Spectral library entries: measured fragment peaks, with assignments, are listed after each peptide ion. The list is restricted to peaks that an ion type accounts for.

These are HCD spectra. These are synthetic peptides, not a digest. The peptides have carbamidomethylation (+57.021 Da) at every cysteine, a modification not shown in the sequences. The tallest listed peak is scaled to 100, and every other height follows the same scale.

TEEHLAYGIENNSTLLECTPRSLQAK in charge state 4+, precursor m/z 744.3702
102.05; 22 immonium E
110.07; 76 immonium H
129.10; 100 y1-H2O
130.09; 31 y1-NH3
133.04; 15 immonium C(cam)
136.08; 78 immonium Y
143.12; 24 GI-CO internal
147.11; 45 y1
171.11; 15 GI internal
187.14; 28 TL-CO internal
197.13; 12 TL-H2O internal
199.11; 22 TP internal
201.12; 16 y2-NH3
202.08; 12 NS internal
215.14; 42 TL internal
218.15; 24 y2
226.08; 14 EN-H2O internal
231.10; 15 b2
242.15; 12 LQ internal
243.13; 15 IE internal
244.09; 14 EN internal
267.11; 17 EH internal
497.20; 38 b4
582.29; 17 a5
595.30; 14 y10(2+)
610.28; 36 b5
651.85; 31 y11(2+)
681.32; 58 b6
799.47; 24 y7
844.40; 30 b7
900.52; 23 y8
1014.49; 13 b9
1060.56; 35 y9
1143.54; 13 b10
1189.58; 37 y10
1302.68; 28 y11
Confidence in the match: 0.99